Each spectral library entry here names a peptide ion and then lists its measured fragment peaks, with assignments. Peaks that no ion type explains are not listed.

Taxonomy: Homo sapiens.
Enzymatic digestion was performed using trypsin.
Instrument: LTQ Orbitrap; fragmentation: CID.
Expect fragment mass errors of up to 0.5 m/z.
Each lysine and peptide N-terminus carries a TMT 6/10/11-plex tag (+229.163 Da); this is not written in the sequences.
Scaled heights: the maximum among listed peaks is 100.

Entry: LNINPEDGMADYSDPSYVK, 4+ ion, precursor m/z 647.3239
376.24,83 y1
377.24,19 y1 iso1
411.77,39 y5²⁺
469.42,10 y6²⁺
475.26,78 y2
476.24,14 y2 iso1
512.95,18 y7²⁺
570.22,14 b3
594.27,12 y8²⁺
598.46,8 b9-H2O²⁺
607.61,100 b9²⁺
638.46,38 y3
684.32,53 b4
685.42,15 b4 iso1
687.63,79 y10²⁺
700.55,22 b11²⁺
725.41,8 y4
822.44,18 y5
825.40,33 b13²⁺
838.77,7 y13²⁺
883.13,18 b14²⁺
974.98,7 b16²⁺
1082.60,14 b8
1083.78,7 b8 iso1
Confidence: 0.99

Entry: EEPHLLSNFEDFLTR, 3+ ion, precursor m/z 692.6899
359.15,14 b1
361.73,98 b4²⁺
418.10,51 b5²⁺
474.91,53 b6²⁺
488.16,100 b2
489.09,17 b2 iso1
509.47,28 b7-H2O²⁺
518.48,19 b7²⁺
536.17,26 y4
566.15,9 b8-H2O²⁺
575.50,22 b8²⁺
585.16,18 b3
649.11,32 b9²⁺
651.19,11 y5
686.77,31 prec-H2O³⁺
722.24,27 b4
723.40,6 b4 iso1
746.58,6 y12²⁺
763.25,6 y6-NH3
770.68,29 b11²⁺
780.55,23 y6
794.72,13 y13²⁺
844.27,8 b12²⁺
901.07,27 b13²⁺
927.31,13 y7
1128.59,40 y9
1129.48,34 y9 iso1
1241.58,29 y10
Confidence: 0.99

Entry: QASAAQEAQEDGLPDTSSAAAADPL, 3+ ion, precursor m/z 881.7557
344.09,9 y3
486.20,3 y5
557.39,5 y6
587.31,4 b4
622.52,15 b10²⁺
658.32,3 b5
708.22,39 b12²⁺
715.36,3 y8
764.69,23 b13²⁺
786.32,5 b6
787.36,3 b6 iso1
887.37,22 a7
915.42,7 b7
916.34,3 b7 iso1
986.43,10 b8
987.33,5 b8 iso1
1035.35,9 b19-H2O²⁺ or b19-NH3²⁺
1070.62,3 b20-H2O²⁺
1079.89,14 b20²⁺
1115.46,100 y12
1116.44,49 y12 iso1
1150.86,48 b22²⁺
1208.54,38 b23²⁺
1243.71,5 b10
1244.57,3 b10 iso1
1285.63,4 y14
1358.65,3 b11
1359.56,3 b11 iso1
1528.69,36 b13
1529.69,39 y16
1530.81,9 y16 iso1
Confidence: 0.99

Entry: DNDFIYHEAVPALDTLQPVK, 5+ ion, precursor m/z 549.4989
286.83,34 y3²⁺
350.84,2 y4²⁺
376.25,20 y1
377.34,4 y1 iso1
475.30,3 y2
476.31,1 y2 iso1
572.34,55 y3
573.42,13 y3 iso1
656.17,18 y10²⁺
668.12,24 b9²⁺
682.38,32 y4-H2O
717.84,100 b10²⁺
801.80,20 b12²⁺
858.14,3 b13²⁺
915.63,3 b14²⁺
Confidence: 0.99

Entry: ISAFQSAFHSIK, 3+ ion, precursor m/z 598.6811
357.25,15 y4²⁺
376.30,38 y1
423.40,23 b6-H2O²⁺
432.04,9 y9³⁺ or b6²⁺
458.81,14 b7-H2O²⁺
489.32,26 y2
490.31,11 y2 iso1
501.32,11 b3
509.80,5 y7²⁺
576.30,84 y3
577.26,18 y3 iso1
592.74,100 prec-H2O³⁺
609.85,23 b9²⁺
644.19,12 b10-H2O²⁺
653.33,32 b10²⁺
695.38,3 y4-H2O
701.06,42 b11-H2O²⁺
709.73,8 b11²⁺
713.22,31 y4
714.18,11 y4 iso1
726.41,5 y11²⁺
860.34,6 y5
863.51,10 b6
931.58,3 y6
934.44,22 b7
1081.51,36 b8
1082.57,11 b8 iso1
Confidence: 0.99